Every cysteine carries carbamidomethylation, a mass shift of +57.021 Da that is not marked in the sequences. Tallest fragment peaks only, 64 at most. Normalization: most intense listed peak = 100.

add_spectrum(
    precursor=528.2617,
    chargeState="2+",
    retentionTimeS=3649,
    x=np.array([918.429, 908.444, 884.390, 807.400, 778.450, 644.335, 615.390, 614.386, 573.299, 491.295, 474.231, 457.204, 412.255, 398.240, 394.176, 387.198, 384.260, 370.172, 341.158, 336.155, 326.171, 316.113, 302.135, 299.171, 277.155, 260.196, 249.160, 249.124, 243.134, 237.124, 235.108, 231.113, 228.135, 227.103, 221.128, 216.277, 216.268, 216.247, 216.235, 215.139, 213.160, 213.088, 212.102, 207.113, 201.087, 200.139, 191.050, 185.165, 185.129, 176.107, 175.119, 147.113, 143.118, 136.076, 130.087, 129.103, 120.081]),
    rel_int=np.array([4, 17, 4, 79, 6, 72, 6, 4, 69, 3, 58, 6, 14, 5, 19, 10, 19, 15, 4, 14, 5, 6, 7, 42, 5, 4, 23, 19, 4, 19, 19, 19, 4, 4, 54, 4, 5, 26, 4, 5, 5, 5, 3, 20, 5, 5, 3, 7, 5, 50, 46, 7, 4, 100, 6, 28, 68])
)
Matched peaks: imm(F) 120.081, imm(Y) 136.076, y1 175.119, int. PD 213.088, a2 221.128, b2-H2O 231.113, b2 249.124, y3-NH3 370.172, y3 387.198, b3-H2O 394.176, y6 644.335, y7 807.400, y8 908.444
Matches:
  FTYSVAPDR: confident, 98%
Modifications: none
Elemental formula: C48H70N12O15
Matched intensity: 49%
Protein match: Formate dehydrogenase subunit A (NAMH_1307, B9L5R2)
Residues: 673-681
Residues the ladder does not order: S4-A6, P7-D8

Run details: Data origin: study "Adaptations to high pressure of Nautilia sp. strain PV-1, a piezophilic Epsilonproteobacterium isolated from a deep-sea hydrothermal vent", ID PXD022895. Sample: Nautilia sp. PV-1. Sample details: strain: PV-1; material: cells; genome: NZ_CP026530. enzyme=trypsin. Measurements were performed with Q Exactive HF as the instrument.